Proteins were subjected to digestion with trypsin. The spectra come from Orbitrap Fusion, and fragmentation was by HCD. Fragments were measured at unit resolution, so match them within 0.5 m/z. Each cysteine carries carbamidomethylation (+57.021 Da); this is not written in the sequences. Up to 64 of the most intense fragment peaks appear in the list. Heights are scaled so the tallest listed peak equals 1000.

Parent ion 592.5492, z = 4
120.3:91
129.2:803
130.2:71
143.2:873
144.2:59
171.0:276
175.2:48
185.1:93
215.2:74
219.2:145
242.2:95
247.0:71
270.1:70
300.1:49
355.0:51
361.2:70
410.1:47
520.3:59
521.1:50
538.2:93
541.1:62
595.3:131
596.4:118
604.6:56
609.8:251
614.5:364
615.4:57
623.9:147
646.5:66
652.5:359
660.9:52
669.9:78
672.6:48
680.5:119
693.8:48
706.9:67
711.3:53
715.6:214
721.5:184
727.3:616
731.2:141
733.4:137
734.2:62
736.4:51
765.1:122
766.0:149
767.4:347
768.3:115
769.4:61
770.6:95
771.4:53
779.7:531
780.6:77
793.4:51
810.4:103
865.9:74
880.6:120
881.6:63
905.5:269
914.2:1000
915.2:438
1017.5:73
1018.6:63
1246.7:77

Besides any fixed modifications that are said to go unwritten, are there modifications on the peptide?
No, nothing to report.

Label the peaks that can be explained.
143.2 is a2, 171.0 is b2, 175.2 is y1, 300.1 is b3, 361.2 is y2, 595.3 is y4, 623.9 is y10++, 652.5 is y17+++, 680.5 is y11++, 731.2 is y12++, 733.4 is y19+++, 766.0 is y20+++, 767.4 is y6, 768.3 is y6 isotope, 770.6 is y13-H2O++, 779.7 is y13++, 793.4 is b8-NH3, 810.4 is b8, 880.6 is y7, 881.6 is y7 isotope, 914.2 is y16++, 1017.5 is y8, 1246.7 is y10

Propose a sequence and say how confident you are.
1) AVELKPGDPTINDHLGDAYWR, 99%

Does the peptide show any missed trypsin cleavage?
Zero missed sites.

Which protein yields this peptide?
Tetratricopeptide TPR_2 repeat protein (TK0001_2633, A0A2N9APG1), residues 521 to 541 (not unique: other genes encoding it, 2).